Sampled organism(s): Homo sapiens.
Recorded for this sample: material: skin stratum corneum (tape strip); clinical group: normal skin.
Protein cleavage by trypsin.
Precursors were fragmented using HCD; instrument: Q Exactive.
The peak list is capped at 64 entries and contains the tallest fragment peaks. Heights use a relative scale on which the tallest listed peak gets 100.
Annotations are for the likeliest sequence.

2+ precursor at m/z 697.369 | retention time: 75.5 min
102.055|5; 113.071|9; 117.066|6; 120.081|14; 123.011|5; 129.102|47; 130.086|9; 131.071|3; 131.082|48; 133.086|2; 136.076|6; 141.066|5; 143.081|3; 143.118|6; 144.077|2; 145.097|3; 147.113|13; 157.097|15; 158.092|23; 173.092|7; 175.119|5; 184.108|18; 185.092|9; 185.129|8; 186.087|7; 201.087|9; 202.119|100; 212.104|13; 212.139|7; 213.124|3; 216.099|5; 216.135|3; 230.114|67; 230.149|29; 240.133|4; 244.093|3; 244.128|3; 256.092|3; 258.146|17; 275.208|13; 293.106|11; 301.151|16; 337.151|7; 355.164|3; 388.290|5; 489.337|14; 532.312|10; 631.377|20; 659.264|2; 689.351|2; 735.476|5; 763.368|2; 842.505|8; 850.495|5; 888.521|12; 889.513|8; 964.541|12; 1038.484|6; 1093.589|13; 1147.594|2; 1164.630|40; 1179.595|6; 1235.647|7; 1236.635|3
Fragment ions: 202.119 a2, 230.114 b2, 131.082 a1, 129.102 y1-H2O, 1164.630 y10, 301.151 b3, 489.337 y4, 120.081 F immonium, 275.208 y2, 212.104 b2-H2O, 147.113 y1, 1093.589 y9, 964.541 y8, 201.087 AE internal, 130.086 y1-NH3, 173.092 AE-CO internal, 1235.647 y11, 850.495 y7, 102.055 E immonium, 216.099 EN-CO internal, 388.290 y3, 735.476 y6, 143.081 AA internal, 244.093 EN internal, 659.264 b6, 1147.594 y10-NH3
Interpretation: (cam)-TAAENDFVTLKK, probability 0.85
Modifications: carbamidomethylation on the N-terminus | Formula: C61H100N16O21 | Calculated mass: 1392.7249 Da | Intensity explained: 62% | Bond coverage: 10 of 11 | Source protein: Keratin, type II cytoskeletal 2 epidermal (KRT2, P35908) | Organism: Homo sapiens | Precursor neutral mass: 1392.723 Da | Stretches of unproven order: F7-V8